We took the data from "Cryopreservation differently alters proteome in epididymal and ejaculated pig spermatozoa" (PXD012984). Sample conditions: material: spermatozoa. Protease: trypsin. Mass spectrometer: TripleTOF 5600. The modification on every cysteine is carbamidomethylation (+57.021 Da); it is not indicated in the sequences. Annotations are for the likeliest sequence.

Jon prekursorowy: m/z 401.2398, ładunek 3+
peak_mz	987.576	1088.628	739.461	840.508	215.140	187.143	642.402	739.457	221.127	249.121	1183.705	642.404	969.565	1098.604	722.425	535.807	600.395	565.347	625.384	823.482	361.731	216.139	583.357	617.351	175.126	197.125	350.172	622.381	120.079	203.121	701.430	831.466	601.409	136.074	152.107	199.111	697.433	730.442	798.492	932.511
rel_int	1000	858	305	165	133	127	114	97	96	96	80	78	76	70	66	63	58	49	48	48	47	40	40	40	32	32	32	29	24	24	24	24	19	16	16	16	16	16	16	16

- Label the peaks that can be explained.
  m/z 642.404: y5
m/z 739.457: y6 +P
m/z 840.508: y7 +T
m/z 987.576: y8 +F
m/z 1088.628: y9 +T
m/z 215.140: b2 +IT
m/z 625.384: y5-NH3
m/z 722.425: y6-NH3
m/z 823.482: y7-NH3
m/z 969.565: y8-H2O
m/z 535.807: y9-H2O++
m/z 187.143: a2
m/z 350.172: int. TFT
m/z 565.347: int. PPLTR
m/z 120.079: imm. F

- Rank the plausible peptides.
  #1 ITFTPPLTRR, 0.99

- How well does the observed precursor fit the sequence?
  The deviation from the calculated m/z of 401.2399 is -0.3 ppm.